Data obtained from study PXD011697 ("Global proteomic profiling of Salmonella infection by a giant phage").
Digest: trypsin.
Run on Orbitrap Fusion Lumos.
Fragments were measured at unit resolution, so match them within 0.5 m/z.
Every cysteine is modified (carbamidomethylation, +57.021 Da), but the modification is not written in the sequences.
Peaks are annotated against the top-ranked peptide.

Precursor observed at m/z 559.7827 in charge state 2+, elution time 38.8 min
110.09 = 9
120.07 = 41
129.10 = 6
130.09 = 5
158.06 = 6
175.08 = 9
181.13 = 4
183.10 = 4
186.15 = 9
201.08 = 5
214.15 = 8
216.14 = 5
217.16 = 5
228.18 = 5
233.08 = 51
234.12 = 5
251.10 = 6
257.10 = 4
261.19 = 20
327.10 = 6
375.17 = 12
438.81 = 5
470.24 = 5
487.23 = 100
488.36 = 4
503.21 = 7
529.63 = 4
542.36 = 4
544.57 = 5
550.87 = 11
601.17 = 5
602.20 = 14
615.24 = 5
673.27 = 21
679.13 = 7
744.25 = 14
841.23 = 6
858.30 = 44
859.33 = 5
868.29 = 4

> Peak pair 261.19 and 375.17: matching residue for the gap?
Between the peaks lies a gap of 113.98, matching asparagine (N), for which the residue mass is 114.04.

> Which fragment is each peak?
158.06 = y1-NH3; 175.08 = y1; 233.08 = a2; 261.19 = b2; 375.17 = b3; 470.24 = y4-NH3; 487.23 = y4; 488.36 = y4+i; 550.87 = parent-H2O^2; 602.20 = y5; 615.24 = b6-NH3; 673.27 = y6; 744.25 = y7; 858.30 = y8; 859.33 = y8+i

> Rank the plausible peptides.
FLNAADPSQR
Match probability: 99%
Lower-ranked matches: none found